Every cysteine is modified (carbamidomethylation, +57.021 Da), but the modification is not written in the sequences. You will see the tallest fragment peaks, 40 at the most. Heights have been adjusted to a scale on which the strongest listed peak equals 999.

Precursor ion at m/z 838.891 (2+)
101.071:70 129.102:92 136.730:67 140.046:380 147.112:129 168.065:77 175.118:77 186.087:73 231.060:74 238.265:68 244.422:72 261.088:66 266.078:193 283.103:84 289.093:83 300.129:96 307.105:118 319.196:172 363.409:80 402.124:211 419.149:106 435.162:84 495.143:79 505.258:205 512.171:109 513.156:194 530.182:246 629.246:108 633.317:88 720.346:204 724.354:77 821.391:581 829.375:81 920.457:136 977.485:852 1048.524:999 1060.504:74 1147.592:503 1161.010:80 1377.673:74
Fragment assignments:
147.11 → y1+
319.20 → y3+
505.26 → y5+
633.32 → y6+
720.35 → y7+
821.39 → y8+
920.46 → y9+
977.49 → y10+
1048.52 → y11+
1147.59 → y12+
231.06 → b2+
402.12 → b4+
530.18 → b5+
629.25 → b6+
129.10 → y1-H2O+
512.17 → b5-H2O+
513.16 → b5-NH3+
186.09 → internal-GQ
300.13 → internal-NGQ
101.07 → immonium Q
Peptide candidates:
* DDNGQVAGVTSQGETAK: 99%
Modifications: none | Calculated monoisotopic mass: 1675.7649 Da | Backbone bonds with an ion: 12 of 16 | Peptide ends: one end was not made by the enzyme | Residues whose order the peaks leave open: N3-G4, G13-E14, T15-A16

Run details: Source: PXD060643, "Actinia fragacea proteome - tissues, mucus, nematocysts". Material from Actinia fragacea was analysed. Conditions of this sample: extract: SDT buffer protein extract, trypsin digest. For digestion, trypsin was used. MS instrument: Q Exactive HF.